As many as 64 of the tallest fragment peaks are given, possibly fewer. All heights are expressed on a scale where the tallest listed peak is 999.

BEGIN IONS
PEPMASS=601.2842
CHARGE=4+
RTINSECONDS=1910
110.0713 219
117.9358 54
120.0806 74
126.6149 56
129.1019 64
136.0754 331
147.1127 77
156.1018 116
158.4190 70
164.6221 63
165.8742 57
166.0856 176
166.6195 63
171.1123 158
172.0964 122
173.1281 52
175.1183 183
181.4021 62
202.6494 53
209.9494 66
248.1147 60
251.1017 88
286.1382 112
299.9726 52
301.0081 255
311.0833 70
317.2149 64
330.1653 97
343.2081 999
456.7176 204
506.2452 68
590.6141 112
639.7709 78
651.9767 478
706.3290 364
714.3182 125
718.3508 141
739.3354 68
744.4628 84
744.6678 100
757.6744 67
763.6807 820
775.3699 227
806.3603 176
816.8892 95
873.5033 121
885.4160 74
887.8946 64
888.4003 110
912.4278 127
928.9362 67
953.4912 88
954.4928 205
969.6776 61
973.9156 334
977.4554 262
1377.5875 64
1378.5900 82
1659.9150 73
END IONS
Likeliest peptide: IGDYPPEYNQK(hib)VHGPYDPAR
How sure: likely, 80%
Observed mass: 2401.108 Da
Peak annotations: 343.2081 [y3] | 763.6807 [y19^3+] | 651.9767 [y16^3+] | 706.3290 [y17^3+] | 136.0754 [immonium Y] | 775.3699 [y7] | 110.0713 [immonium H] | 456.7176 [y8^2+] | 175.1183 [y1] | 171.1123 [b2] | 718.3508 [y6] | 912.4278 [y8] | 286.1382 [b3] | 506.2452 [y9^2+] | 928.9362 [y15^2+]

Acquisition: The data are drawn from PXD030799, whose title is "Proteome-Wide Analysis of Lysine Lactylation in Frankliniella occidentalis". Source organism: Frankliniella sp. BIOUG14947-G11. Survey of lysine lactylation across the proteome of the western flower thrips, a vector of plant viruses. Whole thrips proteins were digested and lactylated peptides were enriched with an anti-lactyllysine antibody; there are no experimental groups. Experimental condition: material: whole insect; extract: anti-lactyllysine immunoaffinity enrichment. The peptides come from proteins digested with trypsin. Fragmentation was carried out by HCD, with Q Exactive HF as the instrument.